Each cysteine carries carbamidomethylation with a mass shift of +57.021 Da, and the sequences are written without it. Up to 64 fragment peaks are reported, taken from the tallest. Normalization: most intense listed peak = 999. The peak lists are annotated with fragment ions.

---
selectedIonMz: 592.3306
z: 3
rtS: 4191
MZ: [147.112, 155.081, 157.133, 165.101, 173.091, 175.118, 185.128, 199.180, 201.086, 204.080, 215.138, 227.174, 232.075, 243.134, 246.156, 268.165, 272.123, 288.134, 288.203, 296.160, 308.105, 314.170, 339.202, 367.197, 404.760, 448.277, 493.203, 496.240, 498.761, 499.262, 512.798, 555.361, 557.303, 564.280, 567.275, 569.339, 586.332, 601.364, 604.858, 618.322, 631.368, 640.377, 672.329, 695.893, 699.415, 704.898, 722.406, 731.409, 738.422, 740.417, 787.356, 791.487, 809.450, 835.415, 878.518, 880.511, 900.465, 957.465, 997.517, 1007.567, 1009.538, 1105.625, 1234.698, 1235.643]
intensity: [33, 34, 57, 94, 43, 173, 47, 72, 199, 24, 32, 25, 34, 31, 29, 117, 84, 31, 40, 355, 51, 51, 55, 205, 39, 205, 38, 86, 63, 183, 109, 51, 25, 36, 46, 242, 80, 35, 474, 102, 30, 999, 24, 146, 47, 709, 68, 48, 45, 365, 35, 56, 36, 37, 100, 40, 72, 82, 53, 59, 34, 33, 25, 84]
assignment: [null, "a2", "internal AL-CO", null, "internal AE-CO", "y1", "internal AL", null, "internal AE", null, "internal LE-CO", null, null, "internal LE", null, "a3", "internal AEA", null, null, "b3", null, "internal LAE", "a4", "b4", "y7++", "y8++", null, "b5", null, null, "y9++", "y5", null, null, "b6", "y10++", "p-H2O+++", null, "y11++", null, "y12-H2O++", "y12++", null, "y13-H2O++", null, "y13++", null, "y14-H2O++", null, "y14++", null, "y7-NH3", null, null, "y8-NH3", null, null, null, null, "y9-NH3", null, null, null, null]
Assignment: (-18.01)-EALAEAALESPRPALVR - 60%
Observed mass: 1773.970 Da

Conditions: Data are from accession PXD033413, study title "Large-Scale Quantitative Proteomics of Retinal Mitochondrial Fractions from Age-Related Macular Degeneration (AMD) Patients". The sample under study is from Homo sapiens. Sample conditions: material: retinal pigment epithelium, organelle-enriched fraction; clinical group: early AMD (Minnesota Grading System stage 2). Cleavage enzyme: trypsin. The experiment used Orbitrap Fusion Lumos as its mass spectrometer.